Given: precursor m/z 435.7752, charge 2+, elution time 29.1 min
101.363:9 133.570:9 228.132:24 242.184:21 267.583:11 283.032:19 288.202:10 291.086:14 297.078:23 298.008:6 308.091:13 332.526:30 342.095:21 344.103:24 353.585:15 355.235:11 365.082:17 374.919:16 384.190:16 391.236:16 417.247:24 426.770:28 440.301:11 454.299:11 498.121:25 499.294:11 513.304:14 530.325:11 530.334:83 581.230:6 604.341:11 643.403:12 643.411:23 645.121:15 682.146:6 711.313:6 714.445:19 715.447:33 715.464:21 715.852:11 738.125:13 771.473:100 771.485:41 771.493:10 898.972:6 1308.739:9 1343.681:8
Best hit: VGALLERL 98%
Mods: none; Formula: C39H71N11O11; Calculated monoisotopic mass: 869.5335 Da; Precursor error: +2.7 ppm; Cleavages seen: 6 of 7; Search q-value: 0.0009
Identified fragments:
101.363 9 ?
133.570 9 ?
228.132 24 b3
242.184 21 ?
267.583 11 ?
283.032 19 ?
288.202 10 y2
291.086 14 ?
297.078 23 ?
298.008 6 ?
308.091 13 ?
332.526 30 ?
342.095 21 ?
344.103 24 ?
353.585 15 ?
355.235 11 GALL internal
365.082 17 ?
374.919 16 ?
384.190 16 ?
391.236 16 ?
417.247 24 y3
426.770 28 p-H2O++
440.301 11 ?
454.299 11 b5
498.121 25 ?
499.294 11 ?
513.304 14 y4-NH3
530.325 11 ?
530.334 83 y4
581.230 6 ?
604.341 11 ?
643.403 12 ?
643.411 23 y5
645.121 15 ?
682.146 6 ?
711.313 6 ?
714.445 19 y6
715.447 33 ?
715.464 21 ?
715.852 11 ?
738.125 13 ?
771.473 100 y7
771.485 41 ?
771.493 10 ?
898.972 6 ?
1308.739 9 ?
1343.681 8 ?

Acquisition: Sample origin: Mus musculus. Recorded for this sample: material: plasma; extract: endogenous peptide extract. Prep note: protease digestion skipped. Measurements were performed with timsTOF HT as the instrument.